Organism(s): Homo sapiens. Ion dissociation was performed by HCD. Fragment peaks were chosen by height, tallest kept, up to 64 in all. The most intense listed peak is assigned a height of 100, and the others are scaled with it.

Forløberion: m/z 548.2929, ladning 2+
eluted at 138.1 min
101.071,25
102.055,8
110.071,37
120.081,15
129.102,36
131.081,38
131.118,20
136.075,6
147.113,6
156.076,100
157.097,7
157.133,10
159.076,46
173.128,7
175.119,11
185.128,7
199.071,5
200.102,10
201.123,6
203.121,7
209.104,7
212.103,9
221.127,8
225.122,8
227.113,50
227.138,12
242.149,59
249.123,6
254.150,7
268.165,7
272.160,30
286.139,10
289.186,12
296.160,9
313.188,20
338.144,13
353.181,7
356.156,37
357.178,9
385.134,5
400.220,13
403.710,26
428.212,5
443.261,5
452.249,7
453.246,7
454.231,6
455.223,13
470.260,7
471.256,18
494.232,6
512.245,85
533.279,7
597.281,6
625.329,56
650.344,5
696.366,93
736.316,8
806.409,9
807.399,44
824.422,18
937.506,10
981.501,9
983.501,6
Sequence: SALQAIGVEAH
How sure: confident
Chemical formula: C47H78N14O16
Error: -0.7 ppm
Share of listed intensity explained: 81%
Order taken from the database: S1-A2
Interpreted peaks: 156.076 y1; 227.113 y2; 356.156 y3; 455.223 y4; 512.245 y5; 625.329 y6; 696.366 y7; 824.422 y8; 937.506 y9; 159.076 b2; 272.160 b3; 400.220 b4; 471.256 b5; 209.104 y2-H2O; 338.144 y3-H2O; 494.232 y5-H2O; 806.409 y8-H2O; 807.399 y8-NH3; 403.710 y8-H2O++; 254.150 b3-H2O; 453.246 b5-H2O; 454.231 b5-NH3; 131.081 a2; 443.261 a5; 129.102 int. GV-CO; 157.097 int. GV; 157.133 int. AL-CO; 185.128 int. AL; 200.102 int. QA; 242.149 int. LQ; 286.139 int. GVE; 313.188 int. ALQ; 357.178 int. GVEA; 101.071 immonium Q; 102.055 immonium E; 110.071 immonium H